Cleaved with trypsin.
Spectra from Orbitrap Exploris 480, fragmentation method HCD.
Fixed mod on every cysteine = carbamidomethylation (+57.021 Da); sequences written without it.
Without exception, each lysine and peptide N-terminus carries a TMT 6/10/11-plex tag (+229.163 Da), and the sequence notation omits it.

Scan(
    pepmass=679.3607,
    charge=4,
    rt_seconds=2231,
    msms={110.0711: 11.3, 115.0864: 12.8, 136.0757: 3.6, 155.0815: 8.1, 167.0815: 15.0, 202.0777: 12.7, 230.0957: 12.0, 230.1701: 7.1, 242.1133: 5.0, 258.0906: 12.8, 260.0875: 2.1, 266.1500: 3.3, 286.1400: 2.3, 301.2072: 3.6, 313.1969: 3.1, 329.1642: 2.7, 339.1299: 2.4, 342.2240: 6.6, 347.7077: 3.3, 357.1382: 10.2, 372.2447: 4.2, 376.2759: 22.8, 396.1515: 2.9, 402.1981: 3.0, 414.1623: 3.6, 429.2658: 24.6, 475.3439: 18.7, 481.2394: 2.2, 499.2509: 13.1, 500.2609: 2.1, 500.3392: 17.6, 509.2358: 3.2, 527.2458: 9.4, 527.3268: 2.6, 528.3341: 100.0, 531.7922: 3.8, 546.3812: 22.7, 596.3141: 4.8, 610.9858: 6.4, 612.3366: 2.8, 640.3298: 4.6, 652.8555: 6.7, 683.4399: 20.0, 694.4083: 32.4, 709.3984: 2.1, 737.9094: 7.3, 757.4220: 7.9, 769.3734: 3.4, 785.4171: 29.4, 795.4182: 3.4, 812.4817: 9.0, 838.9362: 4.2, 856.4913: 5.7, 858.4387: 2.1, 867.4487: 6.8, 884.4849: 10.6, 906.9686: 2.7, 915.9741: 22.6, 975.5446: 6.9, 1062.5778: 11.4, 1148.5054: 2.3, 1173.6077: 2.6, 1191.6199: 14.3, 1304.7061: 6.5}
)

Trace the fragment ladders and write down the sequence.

For precursor m/z 679.3607 and charge 4+: neutral mass 2713.414 Da.

y ions in order from the C-terminus, measured from water plus a proton (19.018):
y1 376.2759: +357.2581 = K(+229.16)
y2 475.3439: +99.0680 = V
y3 546.3812: +71.0373 = A
y4 683.4399: +137.0587 = H
y5 812.4817: +129.0418 = E
y6 975.5446: +163.0629 = Y
y7 1062.5778: +87.0332 = S
y8 1191.6199: +129.0421 = E
y9 1304.7061: +113.0862 = L/I
Last y -> MH+ (whole peptide): 1409.71 = an unassigned stretch

b series (read from the N-terminus; start 1.007, a proton):
b1 301.2072: +300.1999 = A with the terminal +229.16
b2 372.2447: +71.0375 = A
b3 429.2658: +57.0211 = G
b4 528.3341: +99.0683 = V
b6 785.4171: +257.0830 = a gap that fits C(+57.02) + P, or E + Q (order open)
b7 884.4849: +99.0678 = V

Between the cleavages of b 884.4849 and y 1304.7061, by the precursor mass: 526.24 = an unassigned stretch

The steps fix AAGV[gap 257.0830]V[gap 526.24]LESYEHAVK, where a mass stands for residues that they leave open. Any L could be I.

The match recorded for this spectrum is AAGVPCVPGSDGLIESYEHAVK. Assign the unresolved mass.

257.0830 Da is PC[Carbamidomethyl], whose residues add up to 257.083.
526.24 Da is PGSDGL, whose residues add up to 526.239.
The whole peptide comes to 2713.415 Da, against 2713.414 measured.

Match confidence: very strong
Interpreted peaks: 110.0711 imm. H; 136.0757 imm. Y; 155.0815 int(PG); 230.0957 int(PC-CO); 230.1701 intact tag; 242.1133 int(PGS); 258.0906 int(PC); 260.0875 int(GSD); 286.1400 int(DGL); 301.2072 b1; 342.2240 y4 2+; 357.1382 int(PGSD); 372.2447 b2; 376.2759 y1; 414.1623 int(PGSDG); 429.2658 b3; 475.3439 y2; 500.3392 a4; 527.2458 int(PGSDGL); 528.3341 b4; 531.7922 y7 2+; 546.3812 y3; 596.3141 y8 2+; 610.9858 y15 3+; 652.8555 y9 2+; 683.4399 y4; 709.3984 y10 2+; 737.9094 y11 2+; 757.4220 a6; 785.4171 b6; 795.4182 y12 2+; 812.4817 y5; 838.9362 y13 2+; 856.4913 a7; 858.4387 y14-H2O 2+; 867.4487 y14 2+; 884.4849 b7; 906.9686 y15-H2O 2+; 915.9741 y15 2+; 975.5446 y6; 1062.5778 y7; 1173.6077 y8-H2O; 1191.6199 y8; 1304.7061 y9